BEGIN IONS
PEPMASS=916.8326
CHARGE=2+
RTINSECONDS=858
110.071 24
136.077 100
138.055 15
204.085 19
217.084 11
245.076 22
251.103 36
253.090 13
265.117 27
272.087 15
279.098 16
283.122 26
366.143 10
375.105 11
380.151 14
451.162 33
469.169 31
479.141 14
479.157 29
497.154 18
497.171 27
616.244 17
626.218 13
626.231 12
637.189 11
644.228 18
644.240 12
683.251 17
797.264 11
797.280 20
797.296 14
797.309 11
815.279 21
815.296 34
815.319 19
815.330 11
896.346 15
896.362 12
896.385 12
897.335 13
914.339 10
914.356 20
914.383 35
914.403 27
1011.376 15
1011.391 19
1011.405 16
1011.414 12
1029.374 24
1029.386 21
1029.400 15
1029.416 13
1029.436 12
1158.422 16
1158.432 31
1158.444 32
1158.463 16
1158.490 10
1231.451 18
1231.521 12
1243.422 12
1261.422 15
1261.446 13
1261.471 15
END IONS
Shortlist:
1. EDDHFGNVDECSSDYT, 0.99
Molecular formula: C74H101N19O34S; Share of listed intensity explained: 47%; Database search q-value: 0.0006; Precursor neutral mass: 1831.651 Da; Residues the ladder does not order: E1-D2, D3-H4, G6-N7, S12-T16
Assignments: H immonium at 110.071, Y immonium at 136.077, a2 at 217.084, b2 at 245.076, DY-28 internal at 251.103, y2-18 at 265.117, DY internal at 279.098, y3-18 at 380.151, a4 at 469.169, b4-18 at 479.157, b4 at 497.171, b5-18 at 626.218, b5 at 644.228, b6-18 at 683.251, b7-18 at 797.280, b7 at 815.296, b8-18 at 896.346, b8-17 at 897.335, b8 at 914.356, b9-18 at 1011.376, b9 at 1029.386, b10 at 1158.432, b11-18 at 1243.422, b11 at 1261.446

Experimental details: Organism of origin: Homo sapiens. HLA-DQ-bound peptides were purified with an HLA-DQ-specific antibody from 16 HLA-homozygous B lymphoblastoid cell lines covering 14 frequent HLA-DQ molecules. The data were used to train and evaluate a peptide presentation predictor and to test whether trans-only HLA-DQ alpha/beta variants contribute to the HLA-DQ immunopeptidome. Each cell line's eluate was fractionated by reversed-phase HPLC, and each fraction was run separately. The sample: run type: fraction series; strain: IHW09090; material: HLA-homozygous B lymphoblastoid cells; medium: RPMI with 15% fetal bovine serum and sodium pyruvate; extract: HLA-DQ-bound peptides (SPVL3 antibody affinity eluate); fraction: RP-HPLC fraction 19. The spectra come from peptides that were not subjected to protease digestion. The peptides were measured on TripleTOF 5600.